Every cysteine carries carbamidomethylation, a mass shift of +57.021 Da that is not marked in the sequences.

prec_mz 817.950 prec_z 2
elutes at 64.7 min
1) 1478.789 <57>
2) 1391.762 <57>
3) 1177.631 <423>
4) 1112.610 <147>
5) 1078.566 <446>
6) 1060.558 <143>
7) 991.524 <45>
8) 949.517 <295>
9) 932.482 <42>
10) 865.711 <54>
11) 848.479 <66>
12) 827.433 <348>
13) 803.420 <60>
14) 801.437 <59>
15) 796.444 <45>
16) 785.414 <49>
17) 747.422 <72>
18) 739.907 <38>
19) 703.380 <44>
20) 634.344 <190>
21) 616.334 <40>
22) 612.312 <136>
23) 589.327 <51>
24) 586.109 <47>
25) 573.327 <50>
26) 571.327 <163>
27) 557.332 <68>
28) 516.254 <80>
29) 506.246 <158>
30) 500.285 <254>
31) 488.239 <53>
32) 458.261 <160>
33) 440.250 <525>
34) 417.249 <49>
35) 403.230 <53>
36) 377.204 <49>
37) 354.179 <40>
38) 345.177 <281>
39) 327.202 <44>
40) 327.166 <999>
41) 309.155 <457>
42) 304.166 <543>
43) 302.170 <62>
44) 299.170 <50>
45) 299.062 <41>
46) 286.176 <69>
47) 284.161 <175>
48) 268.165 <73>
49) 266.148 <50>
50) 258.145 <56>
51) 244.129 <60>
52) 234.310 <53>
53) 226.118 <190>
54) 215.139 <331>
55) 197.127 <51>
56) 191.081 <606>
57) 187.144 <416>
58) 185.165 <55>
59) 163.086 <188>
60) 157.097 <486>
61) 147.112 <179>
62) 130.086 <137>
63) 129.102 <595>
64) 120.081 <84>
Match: (carb)-LSTLVETTLKETEK, 99%
Modifications: carbamylation on the N-terminus
Chemical formula: C70H123N17O27
Theoretical neutral mass: 1633.8774 Da
Explained intensity: 65%
Organism: Homo sapiens
Measured neutral mass: 1633.885 Da
Marked peaks: 147.112 -> y1, 377.204 -> y3, 506.246 -> y4, 634.344 -> y5, 747.422 -> y6, 848.479 -> y7, 949.517 -> y8, 1078.566 -> y9, 1177.631 -> y10, 589.327 -> y10^2+, 1391.762 -> y12, 1478.789 -> y13, 739.907 -> y13^2+, 157.097 -> b1, 244.129 -> b2, 345.177 -> b3, 458.261 -> b4, 557.332 -> b5, 130.086 -> y1-NH3, 258.145 -> y2-H2O, 488.239 -> y4-H2O, 616.334 -> y5-H2O, 932.482 -> y8-NH3, 1060.558 -> y9-H2O, 226.118 -> b2-H2O, 327.166 -> b3-H2O, 440.250 -> b4-H2O, 1112.610 -> b10-NH3, 129.102 -> a1, 187.144 -> int TL-CO, 197.127 -> int TL-H2O, 215.139 -> int TL, 284.161 -> int STL-H2O, 302.170 -> int STL

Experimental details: The specimen is from Homo sapiens. Conditions of this sample: material: lung tissue; clinical group: lung squamous cell carcinoma tumor; method: label-free LC-MS/MS, Q Exactive, basic reversed-phase fractionation; fraction: bRPLC fraction 01. The peptides result from digestion with trypsin. Frag. method: HCD.